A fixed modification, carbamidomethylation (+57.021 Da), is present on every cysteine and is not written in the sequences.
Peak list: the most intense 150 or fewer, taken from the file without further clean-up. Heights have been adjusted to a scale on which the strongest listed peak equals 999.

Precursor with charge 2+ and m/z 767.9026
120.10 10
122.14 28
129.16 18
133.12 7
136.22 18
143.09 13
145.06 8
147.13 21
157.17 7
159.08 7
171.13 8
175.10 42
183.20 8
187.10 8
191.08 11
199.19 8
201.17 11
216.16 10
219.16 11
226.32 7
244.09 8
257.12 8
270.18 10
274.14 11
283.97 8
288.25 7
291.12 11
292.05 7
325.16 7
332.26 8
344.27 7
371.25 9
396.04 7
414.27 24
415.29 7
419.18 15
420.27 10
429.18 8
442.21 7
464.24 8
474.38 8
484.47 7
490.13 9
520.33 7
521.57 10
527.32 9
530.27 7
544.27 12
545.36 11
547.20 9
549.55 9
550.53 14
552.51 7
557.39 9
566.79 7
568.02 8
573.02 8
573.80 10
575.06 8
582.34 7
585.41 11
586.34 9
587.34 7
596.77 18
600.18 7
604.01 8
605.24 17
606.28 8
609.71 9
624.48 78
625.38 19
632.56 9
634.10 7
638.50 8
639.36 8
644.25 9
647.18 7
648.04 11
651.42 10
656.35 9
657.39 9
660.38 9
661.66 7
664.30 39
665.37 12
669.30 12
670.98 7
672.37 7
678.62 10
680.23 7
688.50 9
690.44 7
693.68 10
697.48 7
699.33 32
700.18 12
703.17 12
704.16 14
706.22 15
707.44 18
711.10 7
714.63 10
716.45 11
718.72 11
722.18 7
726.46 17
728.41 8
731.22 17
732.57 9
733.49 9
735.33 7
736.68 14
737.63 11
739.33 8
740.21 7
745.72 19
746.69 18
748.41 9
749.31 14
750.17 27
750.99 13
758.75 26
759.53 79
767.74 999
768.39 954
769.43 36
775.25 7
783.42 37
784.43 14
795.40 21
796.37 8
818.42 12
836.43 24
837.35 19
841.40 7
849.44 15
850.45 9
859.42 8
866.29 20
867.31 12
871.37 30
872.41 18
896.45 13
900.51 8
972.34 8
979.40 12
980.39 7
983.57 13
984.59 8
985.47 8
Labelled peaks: 175.10 = y1 +R, 274.14 = y2 +V, 664.30 = y5 +NIY, 836.43 = y7 +GD, 699.33 = b6, 871.37 = b8 +GD, 985.47 = b9 +N, 739.33 = b7-NH3, 758.75 = parent-H2O^2, 665.37 = y5 iso1, 700.18 = b6 iso1, 872.41 = b8 iso1
Best hit: NTLRVDGDNIYVR, highly likely
Formula: C65H107N21O22 | Monoisotopic mass: 1533.7900 Da | Precursor mass error: +0.5 ppm | Backbone bonds with an ion: 5 of 12 | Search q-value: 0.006 | Protein match: Band 4.1-like protein 2 (Epb41l2, O70318) | Protein positions: 596-608 | Organism: Mus musculus | Observed mass: 1533.791 Da

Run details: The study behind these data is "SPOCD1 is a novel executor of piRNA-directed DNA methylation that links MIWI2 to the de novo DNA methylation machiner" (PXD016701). Organism(s): Mus musculus. Sample details: material: foetal testis; time: embryonic day 16.5; genotype: wild type; treatment: benzonase; extract: anti-HA immunoprecipitation. Proteolysis: trypsin. Instrument: Orbitrap Fusion Lumos; fragmentation: HCD. Fragment tolerance: 0.5 m/z.